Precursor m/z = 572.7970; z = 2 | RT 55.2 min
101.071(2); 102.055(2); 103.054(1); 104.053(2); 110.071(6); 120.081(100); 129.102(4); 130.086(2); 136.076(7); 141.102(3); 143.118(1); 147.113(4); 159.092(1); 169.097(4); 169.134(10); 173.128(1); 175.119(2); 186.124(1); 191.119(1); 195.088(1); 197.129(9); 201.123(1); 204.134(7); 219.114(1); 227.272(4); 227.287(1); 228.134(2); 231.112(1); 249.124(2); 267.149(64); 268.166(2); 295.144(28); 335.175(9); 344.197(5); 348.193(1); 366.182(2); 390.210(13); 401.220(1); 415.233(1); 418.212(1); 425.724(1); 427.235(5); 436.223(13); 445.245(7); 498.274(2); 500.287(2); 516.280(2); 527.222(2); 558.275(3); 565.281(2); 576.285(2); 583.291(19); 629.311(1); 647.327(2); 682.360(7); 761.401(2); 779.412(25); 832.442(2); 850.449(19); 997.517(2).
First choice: FFAPVFTMGK
Assignment confidence: almost certain
Modified residues: none
Calculated mass: 1143.5787 Da
Cleavages seen: 9 of 9
Cleavage: one end was not made by the enzyme
Fragment annotation:
101.071(2) "unassigned"; 102.055(2) "unassigned"; 103.054(1) "unassigned"; 104.053(2) "imm M"; 110.071(6) "unassigned"; 120.081(100) "imm F"; 129.102(4) "y1-H2O+"; 130.086(2) "y1-NH3+"; 136.076(7) "unassigned"; 141.102(3) "internal AP-CO"; 143.118(1) "unassigned"; 147.113(4) "y1+"; 159.092(1) "unassigned"; 169.097(4) "internal AP"; 169.134(10) "internal PV-CO"; 173.128(1) "unassigned"; 175.119(2) "unassigned"; 186.124(1) "y2-H2O+"; 191.119(1) "internal FA-CO"; 195.088(1) "unassigned"; 197.129(9) "internal PV"; 201.123(1) "unassigned"; 204.134(7) "y2+"; 219.114(1) "internal FA"; 227.272(4) "unassigned"; 227.287(1) "unassigned"; 228.134(2) "unassigned"; 231.112(1) "internal FT-H2O"; 249.124(2) "internal FT"; 267.149(64) "a2+"; 268.166(2) "internal APV"; 295.144(28) "b2+"; 335.175(9) "y3+"; 344.197(5) "internal PVF"; 348.193(1) "internal VFT"; 366.182(2) "b3+"; 390.210(13) "y7++"; 401.220(1) "unassigned"; 415.233(1) "internal FAPV"; 418.212(1) "y4-H2O+"; 425.724(1) "y8++"; 427.235(5) "unassigned"; 436.223(13) "y4+"; 445.245(7) "internal PVFT"; 498.274(2) "unassigned"; 500.287(2) "unassigned"; 516.280(2) "unassigned"; 527.222(2) "unassigned"; 558.275(3) "unassigned"; 565.281(2) "y5-H2O+"; 576.285(2) "internal PVFTM"; 583.291(19) "y5+"; 629.311(1) "unassigned"; 647.327(2) "unassigned"; 682.360(7) "y6+"; 761.401(2) "y7-H2O+"; 779.412(25) "y7+"; 832.442(2) "y8-H2O+"; 850.449(19) "y8+"; 997.517(2) "y9+".

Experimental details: Protease: trypsin. Tandem mass spectra were obtained by HCD.